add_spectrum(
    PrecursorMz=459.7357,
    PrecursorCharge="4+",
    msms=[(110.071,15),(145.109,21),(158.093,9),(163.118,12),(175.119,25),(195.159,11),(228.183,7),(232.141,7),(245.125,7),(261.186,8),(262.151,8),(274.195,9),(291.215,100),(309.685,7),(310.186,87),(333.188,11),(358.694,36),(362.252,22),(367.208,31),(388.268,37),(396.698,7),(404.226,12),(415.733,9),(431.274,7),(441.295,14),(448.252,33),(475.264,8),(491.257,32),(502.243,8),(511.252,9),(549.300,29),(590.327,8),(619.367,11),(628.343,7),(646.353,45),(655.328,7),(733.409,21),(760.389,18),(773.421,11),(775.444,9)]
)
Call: [iTRAQ4plex]-HTGTNHQTPQVSATGR
Probability: 99%
Modifications: an iTRAQ 4-plex tag on the N-terminus | Molecular formula: C72[13C]3H122N27[15N]O26 | Theoretical neutral mass: 1834.9156 Da | Explained intensity: 22% | Bonds covered: 9 of 15 | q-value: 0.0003 | Residues the ladder does not order: H1-N5, Q7-T8, P9-Q10
Peak identities: 491.257 (y5) | 175.119 (y1) | 145.109 (tag ion) | 110.071 (imm(H)) | 404.226 (y4) | 333.188 (y3) | 511.252 (b8^2) | 158.093 (y1-NH3) | 502.243 (b8-H2O^2) | 590.327 (y6) | 655.328 (b5) | 396.698 (b6^2) | 232.141 (y2)

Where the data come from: The specimen is from Mus musculus. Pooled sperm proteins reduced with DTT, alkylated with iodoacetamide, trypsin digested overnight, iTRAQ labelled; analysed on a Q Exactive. Experimental condition: material: sperm; itraq mix: Cmtm4 knockout and wild type. enzyme=trypsin. These spectra were measured on Q Exactive.